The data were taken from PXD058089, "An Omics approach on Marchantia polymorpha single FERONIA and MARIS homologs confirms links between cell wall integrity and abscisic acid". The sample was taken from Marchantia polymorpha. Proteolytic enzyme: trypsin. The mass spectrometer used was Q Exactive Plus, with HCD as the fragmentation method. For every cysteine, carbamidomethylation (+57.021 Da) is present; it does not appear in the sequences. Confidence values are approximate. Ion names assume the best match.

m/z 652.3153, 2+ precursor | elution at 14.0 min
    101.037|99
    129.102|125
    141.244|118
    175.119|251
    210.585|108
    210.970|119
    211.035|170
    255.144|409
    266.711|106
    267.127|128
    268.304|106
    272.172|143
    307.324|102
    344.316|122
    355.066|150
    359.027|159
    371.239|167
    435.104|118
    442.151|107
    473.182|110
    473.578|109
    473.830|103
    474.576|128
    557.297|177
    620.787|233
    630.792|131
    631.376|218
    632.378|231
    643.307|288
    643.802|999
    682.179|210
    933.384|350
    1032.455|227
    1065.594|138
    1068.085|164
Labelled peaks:
* 175.119 = y1 +R
* 272.172 = y2 +P
* 371.239 = y3 +V
* 557.297 = y5 +GE
* 933.384 = b9
* 1032.455 = b10 +V
* 255.144 = y2-NH3
* 643.307 = prec-H2O^2+
* 643.802 = prec-NH3^2+
Proposed sequence: RTSEGSEGEVPR, 90%
PTMs: none | Error: -0.3 ppm | Share of listed intensity explained: 45% | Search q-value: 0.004 | Observed mass: 1302.616 Da | Order not fixed by the main ion series: R1-E7, G8-E9